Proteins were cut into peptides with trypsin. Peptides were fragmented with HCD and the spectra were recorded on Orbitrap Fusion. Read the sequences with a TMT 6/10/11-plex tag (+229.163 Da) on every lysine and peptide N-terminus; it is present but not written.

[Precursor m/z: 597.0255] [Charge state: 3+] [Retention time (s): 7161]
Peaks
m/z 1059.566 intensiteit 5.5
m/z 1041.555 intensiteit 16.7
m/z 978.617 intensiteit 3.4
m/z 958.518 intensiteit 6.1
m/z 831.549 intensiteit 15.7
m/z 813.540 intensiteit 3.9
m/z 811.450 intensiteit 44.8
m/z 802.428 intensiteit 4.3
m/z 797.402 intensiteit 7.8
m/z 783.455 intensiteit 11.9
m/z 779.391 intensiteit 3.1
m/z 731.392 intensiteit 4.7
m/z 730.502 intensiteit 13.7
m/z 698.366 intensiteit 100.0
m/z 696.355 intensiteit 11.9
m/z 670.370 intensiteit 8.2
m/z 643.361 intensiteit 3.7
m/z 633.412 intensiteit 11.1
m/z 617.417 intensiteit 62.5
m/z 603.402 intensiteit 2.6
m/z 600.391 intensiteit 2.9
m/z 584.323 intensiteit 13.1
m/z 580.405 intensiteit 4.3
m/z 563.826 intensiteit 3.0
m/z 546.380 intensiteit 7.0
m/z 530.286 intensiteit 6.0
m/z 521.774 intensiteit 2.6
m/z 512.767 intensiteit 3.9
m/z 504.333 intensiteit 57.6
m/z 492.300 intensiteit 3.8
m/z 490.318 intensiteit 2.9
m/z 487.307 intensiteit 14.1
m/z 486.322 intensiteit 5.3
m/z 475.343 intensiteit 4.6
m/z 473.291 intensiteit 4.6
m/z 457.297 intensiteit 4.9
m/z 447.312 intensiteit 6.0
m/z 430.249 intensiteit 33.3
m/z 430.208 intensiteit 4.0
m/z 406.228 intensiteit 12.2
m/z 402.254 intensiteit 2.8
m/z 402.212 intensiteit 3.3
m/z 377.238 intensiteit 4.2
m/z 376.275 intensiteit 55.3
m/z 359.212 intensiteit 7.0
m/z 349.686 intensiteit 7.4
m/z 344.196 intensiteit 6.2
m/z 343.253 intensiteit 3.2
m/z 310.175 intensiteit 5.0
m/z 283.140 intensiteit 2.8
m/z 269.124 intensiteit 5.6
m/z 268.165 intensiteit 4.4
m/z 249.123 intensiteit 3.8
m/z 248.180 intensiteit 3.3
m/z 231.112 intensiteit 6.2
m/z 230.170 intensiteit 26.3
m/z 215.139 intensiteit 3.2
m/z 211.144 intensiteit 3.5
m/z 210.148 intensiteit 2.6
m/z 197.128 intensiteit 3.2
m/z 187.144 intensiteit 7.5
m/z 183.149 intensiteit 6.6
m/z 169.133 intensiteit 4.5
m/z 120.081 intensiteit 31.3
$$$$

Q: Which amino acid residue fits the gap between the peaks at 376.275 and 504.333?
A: The gap equals 128.058 and corresponds to glutamine (Q), which has a residue mass of 128.059.

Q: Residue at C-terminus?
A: Lysine, K.

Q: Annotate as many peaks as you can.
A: 376.275 -> y1, 504.333 -> y2, 617.417 -> y3, 730.502 -> y4, 831.549 -> y5, 978.617 -> y6, 359.212 -> b1, 430.249 -> b2, 584.323 -> b4, 698.366 -> b5, 811.450 -> b6, 958.518 -> b7, 1059.566 -> b8, 486.322 -> y2-H2O, 487.307 -> y2-NH3, 600.391 -> y3-NH3, 813.540 -> y5-H2O, 1041.555 -> b8-H2O, 402.254 -> a2, 670.370 -> a5, 783.455 -> a6, 187.144 -> internal TI-CO, 197.128 -> internal TI-H2O, 215.139 -> internal TI, 231.112 -> internal FT-H2O, 249.123 -> internal FT, 269.124 -> internal PGN, 120.081 -> immonium F, 230.170 -> cleaved tag

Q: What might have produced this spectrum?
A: EAPGNLFTILQK
Chance of being right: 99%

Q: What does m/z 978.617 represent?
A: m/z 978.617 is assigned as y6, that is, the last 6 residues (FTILQK), charge 1+.